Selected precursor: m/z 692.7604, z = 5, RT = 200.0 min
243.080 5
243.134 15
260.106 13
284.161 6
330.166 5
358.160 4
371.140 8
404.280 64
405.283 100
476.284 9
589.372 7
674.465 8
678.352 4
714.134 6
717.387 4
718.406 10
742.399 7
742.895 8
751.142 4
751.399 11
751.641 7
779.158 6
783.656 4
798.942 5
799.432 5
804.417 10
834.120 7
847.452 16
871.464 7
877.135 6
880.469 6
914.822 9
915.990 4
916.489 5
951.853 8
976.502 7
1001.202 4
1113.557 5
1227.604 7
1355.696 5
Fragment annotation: 476.284 = y4+; 589.372 = y5+ +I; 718.406 = y6+ +E; 847.452 = y7+ +E; 976.502 = y8+ +E; 1113.557 = y9+ +H; 1227.604 = y10+ +N; 1355.696 = y11+ +K; 678.352 = y11++; 742.399 = y12++ +K; 798.942 = y13++ +L; 880.469 = y14++ +Y; 915.990 = y15++ +A; 834.120 = y21+++; 877.135 = y22+++ +E; 914.822 = y23+++ +I; 1001.202 = y25+++ +MQ; 330.166 = b3+ +TDL; 871.464 = y14-H2O++; 358.160 = int DLE; 742.895 = y12++ 13C; 916.489 = y15++ 13C
Top hit: TDLEMQIEGLKEELAYLKKNHEEEISTLR
Conf.: 0.99
Molecular formula: C150H247N39O52S; Theoretical neutral mass: 3458.7603 Da; Error: +1.5 ppm; Intensity explained: 34%; Cleavages seen: 17 of 28; Organism: Homo sapiens; Residues whose order the peaks leave open: T1-L3, M5-Q6, G9-L14, S26-R29

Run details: Organism of origin: Homo sapiens. Sample conditions: material: colon mucosa biopsy (sigmoid); clinical group: ulcerative colitis (non-inflamed tissue); method: nanoLC C18, Q Exactive Plus, positive DDA, label-free. The enzyme used for digestion was trypsin. Fragmentation: HCD.